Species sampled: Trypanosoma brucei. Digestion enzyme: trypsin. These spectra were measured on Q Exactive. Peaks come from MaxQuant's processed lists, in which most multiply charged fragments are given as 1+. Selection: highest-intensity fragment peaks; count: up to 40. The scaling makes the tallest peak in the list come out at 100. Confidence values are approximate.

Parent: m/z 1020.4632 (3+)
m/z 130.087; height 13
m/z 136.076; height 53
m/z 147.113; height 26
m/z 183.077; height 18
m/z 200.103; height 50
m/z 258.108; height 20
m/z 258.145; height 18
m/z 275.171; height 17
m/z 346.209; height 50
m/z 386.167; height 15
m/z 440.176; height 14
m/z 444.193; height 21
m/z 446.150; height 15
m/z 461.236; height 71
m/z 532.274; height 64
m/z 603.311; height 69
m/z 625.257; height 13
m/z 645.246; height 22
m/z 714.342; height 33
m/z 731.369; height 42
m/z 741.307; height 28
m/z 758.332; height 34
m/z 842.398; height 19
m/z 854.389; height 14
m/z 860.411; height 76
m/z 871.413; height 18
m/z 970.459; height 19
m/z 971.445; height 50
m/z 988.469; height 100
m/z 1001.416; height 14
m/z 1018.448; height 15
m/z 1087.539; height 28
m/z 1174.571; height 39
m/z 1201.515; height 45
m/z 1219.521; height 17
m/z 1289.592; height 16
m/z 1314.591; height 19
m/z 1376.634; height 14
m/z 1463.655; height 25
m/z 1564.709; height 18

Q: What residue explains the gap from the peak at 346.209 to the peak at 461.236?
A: Taking the difference yields 115.027, in agreement with aspartate (D), residue mass 115.027.

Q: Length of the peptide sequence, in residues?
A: It has 28 residues.

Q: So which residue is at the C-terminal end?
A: Lysine, written K.

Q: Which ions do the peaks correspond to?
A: 147.113 (y_1 +K), 275.171 (y_2 +Q), 346.209 (y_3 +A), 461.236 (y_4 +D), 532.274 (y_5 +A), 603.311 (y_6 +A), 731.369 (y_7 +Q), 860.411 (y_8 +E), 988.469 (y_9 +Q), 1087.539 (y_10 +V), 1174.571 (y_11 +S), 1289.592 (y_12 +D), 1376.634 (y_13 +S), 1463.655 (y_14 +S), 1564.709 (y_15 +T), 200.103 (b_2 +AQ), 645.246 (b_6), 758.332 (b_7 +I), 871.413 (b_8 +L), 1018.448 (b_9 +M(+15.99)), 1219.521 (b_11 +NS), 130.087 (y_1-NH3), 258.145 (y_2-NH3), 714.342 (y_7-NH3), 842.398 (y_8-H2O), 970.459 (y_9-H2O), 971.445 (y_9-NH3), 183.077 (b_2-NH3), 741.307 (b_7-NH3), 854.389 (b_8-NH3), 1001.416 (b_9-NH3), 1201.515 (b_11-H2O), 1314.591 (b_12-H2O), 258.108 (int(QE)), 386.167 (int(QEQ)), 446.150 (int(NSED)), 136.076 (immonium Y)

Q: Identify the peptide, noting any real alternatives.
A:
  AQNSEDILM(+15.99)NSLYTSSDSVQEQAADAQK 99%

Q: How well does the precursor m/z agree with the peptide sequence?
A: The mass error is +0.1 ppm, as the calculated m/z is 1020.4630.

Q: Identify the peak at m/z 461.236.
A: The annotation at m/z 461.236 is y_4, which stands for the last 4 residues (DAQK), charge 1+.